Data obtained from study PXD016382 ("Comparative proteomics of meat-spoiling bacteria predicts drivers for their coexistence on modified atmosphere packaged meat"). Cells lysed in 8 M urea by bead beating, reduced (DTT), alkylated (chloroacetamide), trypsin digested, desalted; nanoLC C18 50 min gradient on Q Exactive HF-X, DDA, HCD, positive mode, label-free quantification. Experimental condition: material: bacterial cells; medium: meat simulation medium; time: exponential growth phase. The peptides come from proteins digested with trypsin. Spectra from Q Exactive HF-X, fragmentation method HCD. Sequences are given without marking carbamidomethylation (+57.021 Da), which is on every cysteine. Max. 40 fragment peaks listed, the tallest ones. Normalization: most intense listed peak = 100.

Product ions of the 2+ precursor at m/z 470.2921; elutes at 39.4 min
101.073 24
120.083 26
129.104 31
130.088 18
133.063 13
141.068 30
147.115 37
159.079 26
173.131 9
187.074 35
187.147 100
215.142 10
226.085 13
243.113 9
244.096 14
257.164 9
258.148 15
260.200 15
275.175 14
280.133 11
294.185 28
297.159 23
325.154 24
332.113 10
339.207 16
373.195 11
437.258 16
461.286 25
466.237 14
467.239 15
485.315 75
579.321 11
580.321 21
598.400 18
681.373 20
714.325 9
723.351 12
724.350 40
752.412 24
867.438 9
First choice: QNVLPLQK
Confidence: almost certain
Matched intensity: 39%
Bonds covered: 5 of 7
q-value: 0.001
Order not shown by the fragments: Q1-N2, P5-L6
Peak identities: 485.315 [y4] | 147.115 [y1] | 129.104 [y1-H2O] | 461.286 [parent-H2O++] | 101.073 [a1] | 325.154 [b3-NH3] | 598.400 [y5] | 130.088 [y1-NH3] | 339.207 [internal PLQ] | 437.258 [b4-H2O] | 258.148 [y2-NH3] | 275.175 [y2] | 226.085 [b2-NH3] | 257.164 [y2-H2O] | 243.113 [b2]